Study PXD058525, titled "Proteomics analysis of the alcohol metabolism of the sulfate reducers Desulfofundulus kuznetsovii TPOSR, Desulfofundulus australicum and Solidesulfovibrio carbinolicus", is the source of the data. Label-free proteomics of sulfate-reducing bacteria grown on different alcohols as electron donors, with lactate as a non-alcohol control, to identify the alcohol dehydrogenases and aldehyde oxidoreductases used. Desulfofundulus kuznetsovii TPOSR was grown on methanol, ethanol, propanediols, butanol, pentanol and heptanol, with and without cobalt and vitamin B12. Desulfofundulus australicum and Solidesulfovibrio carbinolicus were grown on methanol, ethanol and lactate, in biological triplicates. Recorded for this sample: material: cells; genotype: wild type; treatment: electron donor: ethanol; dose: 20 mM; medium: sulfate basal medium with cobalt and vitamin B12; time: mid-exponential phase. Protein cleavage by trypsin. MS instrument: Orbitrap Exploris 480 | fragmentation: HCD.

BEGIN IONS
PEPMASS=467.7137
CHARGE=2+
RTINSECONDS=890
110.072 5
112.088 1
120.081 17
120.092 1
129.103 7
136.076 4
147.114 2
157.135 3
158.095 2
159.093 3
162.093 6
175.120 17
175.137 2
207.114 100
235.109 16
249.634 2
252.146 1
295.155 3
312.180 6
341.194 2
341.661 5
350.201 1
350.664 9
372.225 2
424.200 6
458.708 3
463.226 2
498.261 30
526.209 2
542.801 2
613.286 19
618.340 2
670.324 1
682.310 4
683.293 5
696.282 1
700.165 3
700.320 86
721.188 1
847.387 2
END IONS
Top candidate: SFSDWHR [0.99]
Chemical formula: C42H55N13O12 | Monoisotopic mass: 933.4093 Da | Mass error: +3.8 ppm | Intensity explained: 88% | Bond coverage: 6 of 6 | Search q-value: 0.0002 | Protein match: tRNA dimethylallyltransferase (miaA, A0A4P6HQT7) | Residues: 176-182 | Observed mass: 933.413 Da | Order not fixed by the main ion series: none
Peak assignments:
  110.07 immonium H
  112.09 immonium R-NH3
  120.08 immonium F
  158.10 y1-NH3
  159.09 immonium W
  175.12 y1
  207.11 a2
  235.11 b2
  295.16 y2-NH3
  312.18 y2
  341.66 y5-H2O++
  350.66 y5++
  424.20 y6++
  458.71 p-H2O++
  498.26 y3
  526.21 int(SDWH)
  613.29 y4
  682.31 y5-H2O
  683.29 y5-NH3
  700.32 y5
  847.39 y6